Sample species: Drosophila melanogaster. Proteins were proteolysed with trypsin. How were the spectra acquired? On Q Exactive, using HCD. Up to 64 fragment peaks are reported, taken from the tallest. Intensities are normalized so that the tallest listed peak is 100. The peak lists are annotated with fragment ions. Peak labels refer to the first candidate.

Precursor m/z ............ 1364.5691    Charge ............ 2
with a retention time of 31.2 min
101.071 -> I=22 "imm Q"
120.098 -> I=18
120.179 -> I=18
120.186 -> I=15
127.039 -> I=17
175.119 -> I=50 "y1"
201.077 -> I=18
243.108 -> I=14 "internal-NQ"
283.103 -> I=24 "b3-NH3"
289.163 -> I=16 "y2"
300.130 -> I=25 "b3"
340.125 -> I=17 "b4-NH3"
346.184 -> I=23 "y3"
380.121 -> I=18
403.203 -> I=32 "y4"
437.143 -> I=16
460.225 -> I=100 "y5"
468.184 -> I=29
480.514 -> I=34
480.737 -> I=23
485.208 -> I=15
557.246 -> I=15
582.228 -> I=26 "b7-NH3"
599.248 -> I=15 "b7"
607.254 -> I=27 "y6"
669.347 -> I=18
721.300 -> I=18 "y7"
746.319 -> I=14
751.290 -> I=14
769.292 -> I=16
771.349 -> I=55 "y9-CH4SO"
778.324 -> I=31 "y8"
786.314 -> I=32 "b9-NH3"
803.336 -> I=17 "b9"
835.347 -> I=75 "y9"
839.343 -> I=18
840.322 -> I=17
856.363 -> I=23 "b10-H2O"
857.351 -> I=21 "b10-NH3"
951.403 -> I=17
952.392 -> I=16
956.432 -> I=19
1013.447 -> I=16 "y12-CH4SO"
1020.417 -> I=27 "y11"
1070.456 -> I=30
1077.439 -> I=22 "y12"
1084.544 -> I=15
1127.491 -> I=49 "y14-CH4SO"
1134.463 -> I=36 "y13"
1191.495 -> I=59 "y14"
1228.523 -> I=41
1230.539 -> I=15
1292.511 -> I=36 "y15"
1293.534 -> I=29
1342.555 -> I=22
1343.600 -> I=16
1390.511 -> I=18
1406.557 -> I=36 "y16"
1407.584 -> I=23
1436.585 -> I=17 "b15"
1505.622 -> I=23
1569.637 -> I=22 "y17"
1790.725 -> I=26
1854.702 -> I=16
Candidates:
1. GNQGGGQGFAGNNYNTGGGGQGGNM[+15.9949]GGGNR (confidence 99%)
Mods: oxidation on M25
Elemental formula: C105H158N42O43S
Theoretical neutral mass: 2727.1189 Da
Precursor mass error: +1.8 ppm
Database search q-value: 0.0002
Stretches of unproven order: G1-Q3, G4-Q7, G8-F9, A10-N13, G20-Q21